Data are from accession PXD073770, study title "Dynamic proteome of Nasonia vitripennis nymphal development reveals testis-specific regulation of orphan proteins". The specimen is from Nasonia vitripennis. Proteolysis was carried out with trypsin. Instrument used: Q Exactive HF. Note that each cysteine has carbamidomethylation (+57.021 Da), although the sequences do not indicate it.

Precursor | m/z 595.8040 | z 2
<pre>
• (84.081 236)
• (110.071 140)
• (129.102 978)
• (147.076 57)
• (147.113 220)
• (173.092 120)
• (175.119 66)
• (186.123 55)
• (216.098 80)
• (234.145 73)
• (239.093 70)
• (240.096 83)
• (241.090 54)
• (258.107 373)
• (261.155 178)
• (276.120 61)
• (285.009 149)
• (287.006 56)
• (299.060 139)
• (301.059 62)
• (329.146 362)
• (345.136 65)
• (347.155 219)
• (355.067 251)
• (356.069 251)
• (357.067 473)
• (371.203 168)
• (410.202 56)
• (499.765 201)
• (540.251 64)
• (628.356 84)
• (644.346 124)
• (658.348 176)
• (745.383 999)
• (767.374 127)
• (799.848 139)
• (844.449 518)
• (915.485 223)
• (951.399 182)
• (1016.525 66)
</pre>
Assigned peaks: 147.11 (y1 +K), 234.15 (y2 +S), 371.20 (y3 +H), 658.35 (y6 +SSL), 745.38 (y7 +S), 844.45 (y8 +V), 915.49 (y9 +A), 1016.53 (y10 +T), 276.12 (b3 +SST), 347.16 (b4 +A), 129.10 (y1-18), 499.77 (y10-18^2+), 258.11 (b3-18), 329.15 (b4-18), 147.08 (a2), 173.09 (internal TA), 84.08 (immonium K-17), 110.07 (immonium H)
Proposed peptides:
  SSTAVSSSLHSK, probability 0.99
Modified residues: none
Formula: C48H83N15O20
Calculated monoisotopic mass: 1189.5939 Da
Mass error: -0.4 ppm
Protein match: Nuclear pore complex protein Nup153 (A0A7M7IQX5)
Residues: 1829-1840
Neutral mass: 1189.593 Da
Residues the ladder does not order: S7-L9